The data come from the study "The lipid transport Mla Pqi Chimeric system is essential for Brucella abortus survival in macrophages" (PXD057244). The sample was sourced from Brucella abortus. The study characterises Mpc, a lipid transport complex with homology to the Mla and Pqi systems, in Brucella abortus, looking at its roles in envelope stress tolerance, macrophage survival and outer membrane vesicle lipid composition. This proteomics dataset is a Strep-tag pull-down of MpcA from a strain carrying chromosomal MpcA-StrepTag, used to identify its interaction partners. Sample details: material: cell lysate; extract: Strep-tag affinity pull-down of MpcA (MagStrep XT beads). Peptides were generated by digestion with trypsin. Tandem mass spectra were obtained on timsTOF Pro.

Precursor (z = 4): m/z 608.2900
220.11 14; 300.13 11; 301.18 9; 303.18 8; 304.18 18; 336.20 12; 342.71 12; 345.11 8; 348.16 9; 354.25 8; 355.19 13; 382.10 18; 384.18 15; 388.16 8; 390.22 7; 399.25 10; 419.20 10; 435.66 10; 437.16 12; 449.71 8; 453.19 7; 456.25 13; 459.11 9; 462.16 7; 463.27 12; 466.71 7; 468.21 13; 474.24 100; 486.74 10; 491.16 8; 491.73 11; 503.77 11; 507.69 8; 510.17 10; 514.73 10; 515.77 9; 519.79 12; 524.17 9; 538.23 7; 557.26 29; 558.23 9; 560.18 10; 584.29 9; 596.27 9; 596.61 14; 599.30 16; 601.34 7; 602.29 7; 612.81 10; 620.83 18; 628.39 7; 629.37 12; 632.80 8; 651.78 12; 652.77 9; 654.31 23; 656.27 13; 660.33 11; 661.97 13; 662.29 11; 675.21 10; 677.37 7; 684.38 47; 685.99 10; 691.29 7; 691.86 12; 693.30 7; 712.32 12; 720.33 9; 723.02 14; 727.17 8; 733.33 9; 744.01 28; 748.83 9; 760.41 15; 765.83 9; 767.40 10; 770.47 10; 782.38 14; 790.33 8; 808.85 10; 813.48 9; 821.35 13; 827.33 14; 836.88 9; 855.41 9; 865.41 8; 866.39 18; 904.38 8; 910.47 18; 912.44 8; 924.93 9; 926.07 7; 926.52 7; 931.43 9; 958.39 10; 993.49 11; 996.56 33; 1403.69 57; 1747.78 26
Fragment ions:
303.18 y3
336.20 internal VHV
345.11 internal GGDN[Deamidated]
348.16 b3
355.19 internal KPE
474.24 y6
519.79 y11^2+
584.29 b5
620.83 y13^2+
661.97 y20^3+
684.38 y8
744.01 y22^3+
808.85 y16-17^2+
836.88 y17-18^2+
910.47 y10
912.44 b9
1403.69 y14
1747.78 y18
Possible peptides:
  SLM[Oxidation]VHVGGDN[Deamidated]YSDKPEPLGGGGAR, 85%
  SLM[Oxidation]VHVGGDNYSDKPEPLGGGGAR at M+1, 5%
A deamidated peptide is hard to tell from a heavier isotope of the unmodified one.
Modified residues: oxidation on M3 and deamidation on N10 | Elemental formula: C102H160N30O37S | Monoisotopic mass: 2429.1281 Da | Precursor mass error: +1.1 ppm | Matched intensity: 31% | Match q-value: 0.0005 | Protein: Superoxide dismutase [Cu-Zn] (sodC, P15453) | Residues: 143-166 | Taxon: Brucella abortus | Precursor neutral mass: 2429.131 Da | Residues whose order the peaks leave open: S1-L2, G7-D9, S12-D13, P15-E16, P17-L18, G22-R24